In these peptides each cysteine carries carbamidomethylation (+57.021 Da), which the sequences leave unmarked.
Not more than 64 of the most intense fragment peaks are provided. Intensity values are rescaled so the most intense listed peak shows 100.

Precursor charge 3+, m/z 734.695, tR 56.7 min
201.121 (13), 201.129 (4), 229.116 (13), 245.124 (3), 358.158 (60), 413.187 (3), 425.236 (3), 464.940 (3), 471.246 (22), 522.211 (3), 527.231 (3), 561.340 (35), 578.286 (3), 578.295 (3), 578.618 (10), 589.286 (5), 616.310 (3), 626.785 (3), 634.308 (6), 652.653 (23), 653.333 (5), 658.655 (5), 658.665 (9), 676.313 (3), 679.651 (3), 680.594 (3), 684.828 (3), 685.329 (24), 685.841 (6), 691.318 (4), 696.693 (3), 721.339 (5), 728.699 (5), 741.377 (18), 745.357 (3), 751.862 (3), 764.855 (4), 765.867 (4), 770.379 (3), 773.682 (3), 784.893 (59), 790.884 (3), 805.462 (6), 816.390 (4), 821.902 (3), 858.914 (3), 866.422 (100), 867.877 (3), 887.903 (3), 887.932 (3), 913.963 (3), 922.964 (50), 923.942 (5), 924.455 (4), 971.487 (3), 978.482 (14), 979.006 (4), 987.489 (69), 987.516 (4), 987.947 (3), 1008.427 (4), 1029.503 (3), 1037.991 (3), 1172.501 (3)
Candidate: DIELYSLCEHHMLPFIGK (prob. 90%)
Molecular formula: C100H152N24O28S2 | Share of listed intensity explained: 71% | Bond coverage: 8 of 17 | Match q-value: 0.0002 | Protein's organism: Candidatus Lokiarchaeum | Order taken from the database: D1-I2, C8-H11, M12-L13, P14-K18
Ions assigned: 866.422 is y14++, 987.489 is y16++, 358.158 is b3, 784.893 is y13++, 922.964 is y15++, 561.340 is y5, 471.246 is b4, 741.377 is y12++, 978.482 is y16-H2O++, 201.121 is a2, 229.116 is b2, 634.308 is b5, 805.462 is y7, 728.699 is parent-H2O+++, 658.655 is y16+++, 721.339 is b6, 684.828 is y11++, 616.310 is b5-H2O, 913.963 is y15-H2O++, 676.313 is y11-NH3++

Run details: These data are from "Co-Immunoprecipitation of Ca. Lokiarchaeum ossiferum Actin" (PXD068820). The sample is from Candidatus Lokiarchaeum ossiferum. Sample details: material: formaldehyde-crosslinked cell lysate; treatment: anti-Lokiactin antibody pull-down; extract: immunoprecipitation, on-bead digest. Digested with trypsin. The instrument used was timsTOF HT.